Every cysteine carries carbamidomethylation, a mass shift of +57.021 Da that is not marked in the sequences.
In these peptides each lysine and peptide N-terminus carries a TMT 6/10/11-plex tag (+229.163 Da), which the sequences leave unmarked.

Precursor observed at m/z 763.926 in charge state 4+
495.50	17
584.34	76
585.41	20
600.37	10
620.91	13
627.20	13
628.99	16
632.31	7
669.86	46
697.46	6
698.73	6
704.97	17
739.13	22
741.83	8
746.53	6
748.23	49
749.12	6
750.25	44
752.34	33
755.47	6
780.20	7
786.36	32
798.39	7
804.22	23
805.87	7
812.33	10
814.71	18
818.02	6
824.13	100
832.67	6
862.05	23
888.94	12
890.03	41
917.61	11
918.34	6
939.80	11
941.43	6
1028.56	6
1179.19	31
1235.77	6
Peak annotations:
- y5, 584.34
- y6 +I, 697.46
- y7 +D, 812.33
- y8 +E, 941.43
- y9 +S, 1028.56
- b8²⁺, 495.50
- b10²⁺ +PL, 600.37
- b11²⁺ +G, 628.99
- b15²⁺, 804.22
- b16²⁺ +G, 832.67
- b17²⁺ +L, 888.94
- b18²⁺ +T, 939.80
- y5 M+1, 585.41
Putative peptide: AQAALHPAPLGPPGVGLTFSEDIPALQR, good, 90%
Elemental formula: C136[13C]4H223N36[15N]O39 | Intensity explained: 28% | Cleavages seen: 12 of 27 | Organism: Mus musculus

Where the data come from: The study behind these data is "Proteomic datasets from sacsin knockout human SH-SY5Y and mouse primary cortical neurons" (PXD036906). This sample is of Mus musculus origin. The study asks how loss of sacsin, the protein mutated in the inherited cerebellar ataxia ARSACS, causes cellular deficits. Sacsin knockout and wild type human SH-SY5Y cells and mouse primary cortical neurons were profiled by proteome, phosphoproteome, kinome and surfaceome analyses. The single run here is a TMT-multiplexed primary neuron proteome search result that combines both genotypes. Protease for the digest: trypsin. Peptide fragmentation: CID. Fragment m/z values are accurate only to about 0.5.